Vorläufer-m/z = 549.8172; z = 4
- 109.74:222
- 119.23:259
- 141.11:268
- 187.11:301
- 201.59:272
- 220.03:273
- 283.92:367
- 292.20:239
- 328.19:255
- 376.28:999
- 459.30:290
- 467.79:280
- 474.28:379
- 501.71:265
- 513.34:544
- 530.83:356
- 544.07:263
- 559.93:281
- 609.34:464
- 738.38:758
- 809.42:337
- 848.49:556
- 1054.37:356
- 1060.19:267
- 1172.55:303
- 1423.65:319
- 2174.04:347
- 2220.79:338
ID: [Acetyl]-ARPLEEALDVIVSTFHK[TMT6plex]
Confidence in the match: very strong, 99%
Precursor error: +11.1 ppm; Intensity explained: 49%; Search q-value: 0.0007; From protein: Protein S100-A4 (S100a4, P07091); Residues: 2-18; Order not shown by the fragments: A1-E5, L8-V10, S13-F15
Interpreted peaks: 187.11 is int VS, 328.19 is int LDV, 376.28 is y1, 474.28 is y6 2+, 513.34 is y2, 530.83 is y7 2+, 609.34 is b5, 738.38 is b6, 809.42 is b7, 848.49 is y5

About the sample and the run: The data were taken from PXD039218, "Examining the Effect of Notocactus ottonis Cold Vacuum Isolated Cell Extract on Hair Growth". Recorded for this sample: organism: Mus musculus; material: skin; treatment: vehicle (propylene glycol, ethanol, water); time: 1 week; fraction: 4. enzyme=trypsin. The peptide ions were fragmented by HCD; the mass spectrometer was Q Exactive.